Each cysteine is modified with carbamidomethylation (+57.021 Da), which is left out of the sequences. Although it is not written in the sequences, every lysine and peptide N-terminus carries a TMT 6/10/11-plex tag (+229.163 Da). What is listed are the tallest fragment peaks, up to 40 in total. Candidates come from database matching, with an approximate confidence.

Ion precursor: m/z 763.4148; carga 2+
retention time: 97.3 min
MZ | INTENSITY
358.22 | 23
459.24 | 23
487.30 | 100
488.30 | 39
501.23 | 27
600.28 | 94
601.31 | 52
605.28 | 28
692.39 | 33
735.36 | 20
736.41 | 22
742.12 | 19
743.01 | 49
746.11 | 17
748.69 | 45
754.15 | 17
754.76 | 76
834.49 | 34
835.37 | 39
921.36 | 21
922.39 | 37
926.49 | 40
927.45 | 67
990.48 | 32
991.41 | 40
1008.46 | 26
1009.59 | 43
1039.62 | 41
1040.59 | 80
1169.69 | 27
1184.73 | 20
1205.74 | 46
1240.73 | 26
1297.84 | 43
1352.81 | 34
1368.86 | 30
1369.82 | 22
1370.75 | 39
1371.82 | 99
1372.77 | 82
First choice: GAELYASSPVFR
How sure: secure, 99%
Modifications: only the fixed ones
Chemical formula: C67[13C]4H109N16[15N]O20
Explained intensity: 37%
Backbone bonds with an ion: 6 of 11
Protein's organism: Paratrimastix pyriformis
Precursor neutral mass: 1524.815 Da
Specificity: one end was not made by the enzyme
Peak labels: y5 605.28; y6 692.39; y8 926.49; y9 1039.62; b2 358.22; b3 487.30; b4 600.28; b6 834.49; b8 1008.46; y4-NH3 501.23; a3 459.24; a5 735.36; parent-H2O++ 754.76; b3 isotope 488.30

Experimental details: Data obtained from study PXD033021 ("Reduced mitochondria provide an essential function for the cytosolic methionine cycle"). Taxonomy: Paratrimastix pyriformis. Experimental condition: material: cells; tmt channels: differential centrifugation subcellular fractions (LOPIT). Cleavage enzyme: trypsin. For these measurements the instrument was Orbitrap Fusion and fragmentation was done by CID. Fragment masses are of low resolution, good to about 0.5 m/z.